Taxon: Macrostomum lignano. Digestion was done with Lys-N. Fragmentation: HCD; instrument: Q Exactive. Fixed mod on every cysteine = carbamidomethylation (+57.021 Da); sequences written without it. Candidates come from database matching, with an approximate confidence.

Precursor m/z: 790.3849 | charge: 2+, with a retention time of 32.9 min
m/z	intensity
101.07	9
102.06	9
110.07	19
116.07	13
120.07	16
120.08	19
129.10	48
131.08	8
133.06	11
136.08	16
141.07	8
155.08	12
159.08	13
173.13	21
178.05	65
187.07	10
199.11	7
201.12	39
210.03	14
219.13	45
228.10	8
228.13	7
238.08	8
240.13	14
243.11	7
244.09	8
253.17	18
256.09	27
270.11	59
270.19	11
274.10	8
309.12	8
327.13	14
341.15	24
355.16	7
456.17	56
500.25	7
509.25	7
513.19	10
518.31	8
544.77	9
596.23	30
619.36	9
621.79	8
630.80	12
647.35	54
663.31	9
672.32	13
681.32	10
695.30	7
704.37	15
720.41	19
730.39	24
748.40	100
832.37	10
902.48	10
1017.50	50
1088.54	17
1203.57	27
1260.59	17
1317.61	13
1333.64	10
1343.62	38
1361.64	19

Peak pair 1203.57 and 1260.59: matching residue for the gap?
Gap: 57.02 | Match: glycine (G) | Residue mass: 57.02

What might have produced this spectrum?
LRTFETPGDADGTVT
Est. probability: 0.99

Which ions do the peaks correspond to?
120.07 y1+; 219.13 y2+; 832.37 y9+; 270.19 b2+; 518.31 b4+; 647.35 b5+; 748.40 b6+; 902.48 b8+; 1017.50 b9+; 509.25 b9++; 1088.54 b10+; 544.77 b10++; 1203.57 b11+; 1260.59 b12+; 630.80 b12++; 1361.64 b13+; 681.32 b13++; 102.06 y1-H2O+; 201.12 y2-H2O+; 253.17 b2-NH3+; 730.39 b6-H2O+; 500.25 b9-H2O++; 621.79 b12-H2O++; 1343.62 b13-H2O+; 672.32 b13-H2O++; 619.36 a5+; 720.41 a6+; 1333.64 a13+; 131.08 int GT-CO; 141.07 int GT-H2O; 155.08 int PG; 159.08 int GT; 187.07 int DA; 199.11 int TP; 244.09 int GDA; 256.09 int DGT-H2O; 270.11 int PGD; 274.10 int DGT; 341.15 int PGDA; 456.17 int PGDAD; 513.19 int PGDADG; 120.08 imm. F

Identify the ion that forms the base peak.
The peak at m/z 748.40 is assigned to b6+, which represents the first 6 residues (LRTFET), charge 1+.

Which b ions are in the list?
b2, b4, b5, b6, b8, b9, b10, b11, b12 and b13.

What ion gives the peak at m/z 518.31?
You are looking at b4+ at m/z 518.31, which corresponds to the first 4 residues (LRTF), charge 1+.

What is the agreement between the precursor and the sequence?
m/z (calc) = 790.3836; error = +1.7 ppm.